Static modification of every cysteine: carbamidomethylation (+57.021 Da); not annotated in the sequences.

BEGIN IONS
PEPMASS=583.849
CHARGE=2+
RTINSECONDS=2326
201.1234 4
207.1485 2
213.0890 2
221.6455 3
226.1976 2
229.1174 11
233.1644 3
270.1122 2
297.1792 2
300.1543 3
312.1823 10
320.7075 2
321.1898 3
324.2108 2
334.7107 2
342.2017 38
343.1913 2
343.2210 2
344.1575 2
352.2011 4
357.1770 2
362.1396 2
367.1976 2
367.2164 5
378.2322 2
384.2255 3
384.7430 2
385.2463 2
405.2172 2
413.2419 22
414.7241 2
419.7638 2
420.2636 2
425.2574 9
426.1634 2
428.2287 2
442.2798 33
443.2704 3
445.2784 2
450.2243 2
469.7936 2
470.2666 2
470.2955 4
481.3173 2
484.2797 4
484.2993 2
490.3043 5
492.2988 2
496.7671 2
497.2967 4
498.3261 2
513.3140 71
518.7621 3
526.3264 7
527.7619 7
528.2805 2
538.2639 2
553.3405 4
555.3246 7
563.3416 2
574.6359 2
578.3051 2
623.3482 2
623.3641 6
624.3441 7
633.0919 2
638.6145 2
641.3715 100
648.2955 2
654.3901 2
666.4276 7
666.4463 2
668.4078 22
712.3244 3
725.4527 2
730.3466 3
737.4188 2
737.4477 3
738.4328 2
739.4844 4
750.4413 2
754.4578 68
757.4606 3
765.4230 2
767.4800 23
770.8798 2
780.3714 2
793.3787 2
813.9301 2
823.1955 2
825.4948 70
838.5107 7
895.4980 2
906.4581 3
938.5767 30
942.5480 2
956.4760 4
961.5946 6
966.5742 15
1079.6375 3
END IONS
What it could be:
#1 DLLALQAPVAR, probability 0.99
Elemental formula: C52H91N15O15 | Calculated mass: 1165.6819 Da | Matched intensity: 64% | Protein: E1-E2 cation pump ATPase fixI (fixI, A0A0H3C6P0) | Protein positions: 237-247 | Species: Caulobacter vibrioides | Residues the ladder does not order: D1-L2, P8-R11
Explained peaks:
201.12	a2
229.12	b2
321.19	y6^2
342.20	b3
384.23	int ALQA
385.25	a4
413.24	b4
425.26	y4-17
442.28	y4
469.79	y9^2
498.33	a5
513.31	y5
526.33	b5
624.34	y6-17
641.37	y6
654.39	b6
737.42	y7-17
754.46	y7
825.49	y8
938.58	y9

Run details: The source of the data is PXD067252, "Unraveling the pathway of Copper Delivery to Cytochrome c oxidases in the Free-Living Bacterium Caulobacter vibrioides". The analysed material came from Caulobacter vibrioides NA1000. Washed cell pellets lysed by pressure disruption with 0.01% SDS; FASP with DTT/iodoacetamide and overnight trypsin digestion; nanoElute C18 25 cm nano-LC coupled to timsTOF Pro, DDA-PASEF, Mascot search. Enzymatic digestion was performed using trypsin. The measurements were made on timsTOF Pro.